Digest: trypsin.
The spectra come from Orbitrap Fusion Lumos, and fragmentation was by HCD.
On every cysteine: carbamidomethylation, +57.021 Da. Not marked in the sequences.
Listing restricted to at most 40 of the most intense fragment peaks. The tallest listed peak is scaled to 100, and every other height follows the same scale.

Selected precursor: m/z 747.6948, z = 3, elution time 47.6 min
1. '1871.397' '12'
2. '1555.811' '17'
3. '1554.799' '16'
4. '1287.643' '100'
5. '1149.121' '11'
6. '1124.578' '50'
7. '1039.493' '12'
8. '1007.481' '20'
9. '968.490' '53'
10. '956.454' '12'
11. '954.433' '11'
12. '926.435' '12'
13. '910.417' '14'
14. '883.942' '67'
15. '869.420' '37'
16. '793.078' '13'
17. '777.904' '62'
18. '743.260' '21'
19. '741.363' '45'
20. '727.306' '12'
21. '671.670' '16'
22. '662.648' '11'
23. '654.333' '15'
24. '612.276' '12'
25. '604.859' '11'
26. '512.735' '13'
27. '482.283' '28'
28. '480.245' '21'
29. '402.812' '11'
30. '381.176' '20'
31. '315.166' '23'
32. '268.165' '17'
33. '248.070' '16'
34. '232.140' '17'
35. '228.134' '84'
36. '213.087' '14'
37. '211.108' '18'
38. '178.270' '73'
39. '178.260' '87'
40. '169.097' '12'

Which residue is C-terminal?
Arginine (R)

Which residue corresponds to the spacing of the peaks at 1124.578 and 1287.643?
The spacing comes out at 163.065. That corresponds to tyrosine (Y), residue mass 163.063.

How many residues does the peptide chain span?
A total of 21 residues.

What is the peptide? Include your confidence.
VQSCPDPAVYGVVQSGDHLGR
Confidence in the match: firm

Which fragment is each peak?
ion	m/z
int. PA	169.097
b2-NH3+	211.108
int. PD	213.087
b2+	228.134
y2+	232.140
int. SC	248.070
int. PAV	268.165
b3+	315.166
int. PDPA	381.176
int. PDPAV	480.245
y4+	482.283
y6+	654.333
y7+	741.363
y15++	777.904
y8+	869.420
y17++	883.942
a9+	926.435
b9+	954.433
y9+	968.490
y19++	1007.481
y11+	1124.578
y12+	1287.643
y15+	1554.799
y15+ iso1	1555.811

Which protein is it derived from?
(E3-independent) E2 ubiquitin-conjugating enzyme (UBE2O, A0A096NT37, Papio anubis), residues 595 to 615.